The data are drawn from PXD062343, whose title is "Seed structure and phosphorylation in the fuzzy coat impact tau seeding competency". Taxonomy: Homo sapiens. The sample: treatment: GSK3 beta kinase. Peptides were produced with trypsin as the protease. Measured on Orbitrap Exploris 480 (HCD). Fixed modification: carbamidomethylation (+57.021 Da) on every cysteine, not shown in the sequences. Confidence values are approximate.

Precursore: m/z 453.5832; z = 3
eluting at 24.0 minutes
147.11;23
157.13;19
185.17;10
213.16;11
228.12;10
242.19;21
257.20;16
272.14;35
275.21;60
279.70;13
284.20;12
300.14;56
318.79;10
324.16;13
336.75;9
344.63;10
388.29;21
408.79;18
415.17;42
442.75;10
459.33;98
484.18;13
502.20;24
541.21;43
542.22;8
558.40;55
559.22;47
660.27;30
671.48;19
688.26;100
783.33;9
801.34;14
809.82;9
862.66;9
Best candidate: [Delta:H(2)C(2)]-LCDSGELVAIKK
Probability correct: 90%
Modifications: an acetaldehyde adduct on the N-terminus | Calculated monoisotopic mass: 1357.7275 Da | Explained intensity: 86% | Source protein: Glycogen synthase kinase-3 beta (GSK3B, P49841) | Protein positions: 75-86 | Taxon: Homo sapiens
Labelled peaks:
688.26 b6
459.33 y4
275.21 y2
300.14 b2
558.40 y5
559.22 b5
541.21 b5-H2O
415.17 b3
272.14 a2
660.27 a6
502.20 b4
147.11 y1
388.29 y3
242.19 int. IK
671.48 y6
257.20 y2-H2O
801.34 b7
279.70 y5++
484.18 b4-H2O
284.20 int. LVA
213.16 int. LV
185.17 int. LV-CO
783.33 b7-H2O